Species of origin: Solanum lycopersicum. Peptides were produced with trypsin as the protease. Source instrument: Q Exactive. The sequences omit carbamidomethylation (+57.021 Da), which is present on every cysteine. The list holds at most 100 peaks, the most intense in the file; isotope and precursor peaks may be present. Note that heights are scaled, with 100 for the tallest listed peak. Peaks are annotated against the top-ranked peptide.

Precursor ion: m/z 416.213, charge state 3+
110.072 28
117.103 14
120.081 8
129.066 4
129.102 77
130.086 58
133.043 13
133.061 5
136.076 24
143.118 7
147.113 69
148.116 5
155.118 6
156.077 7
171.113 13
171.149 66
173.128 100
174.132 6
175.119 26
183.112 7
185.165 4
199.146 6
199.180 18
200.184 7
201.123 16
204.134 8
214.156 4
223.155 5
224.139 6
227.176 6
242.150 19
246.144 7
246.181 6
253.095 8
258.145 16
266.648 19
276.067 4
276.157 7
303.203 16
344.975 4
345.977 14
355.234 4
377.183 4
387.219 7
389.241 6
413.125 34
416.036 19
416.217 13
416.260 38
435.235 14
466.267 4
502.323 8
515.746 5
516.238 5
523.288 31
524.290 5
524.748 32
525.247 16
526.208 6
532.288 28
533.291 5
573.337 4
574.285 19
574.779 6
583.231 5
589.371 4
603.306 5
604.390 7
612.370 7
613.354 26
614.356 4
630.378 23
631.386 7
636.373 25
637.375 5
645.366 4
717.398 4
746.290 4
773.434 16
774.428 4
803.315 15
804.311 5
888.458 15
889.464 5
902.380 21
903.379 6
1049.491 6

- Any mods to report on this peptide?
  No modification to report.

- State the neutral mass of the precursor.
  Subtract 1.00728 from the m/z and multiply the result by 3: 1245.617 Da.

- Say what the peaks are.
  147.11 [y1]; 246.18 [y2]; 303.20 [y3]; 466.27 [y4]; 523.29 [y5]; 636.37 [y6]; 773.43 [y7]; 387.22 [y7(2+)]; 888.46 [y8]; 524.75 [y9(2+)]; 574.29 [y10(2+)]; 199.15 [b2]; 129.10 [y1-H2O]; 130.09 [y1-NH3]; 515.75 [y9-H2O(2+)]; 516.24 [y9-NH3(2+)]; 171.15 [a2]; 416.22 [prec(3+)]; 377.18 [internal GYGV]; 413.13 [internal CDH]; 526.21 [internal CDHL]; 110.07 [immonium H]; 133.04 [immonium C(cam)]; 136.08 [immonium Y]; 148.12 [y1 isotope]; 524.29 [y5 isotope]; 525.25 [y9(2+) isotope]; 637.38 [y6 isotope]; 889.46 [y8 isotope]

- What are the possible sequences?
  VVCDHLGYGVK
Estimated probability: 99%
Could also be: none

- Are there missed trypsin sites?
  Missed cleavages: none.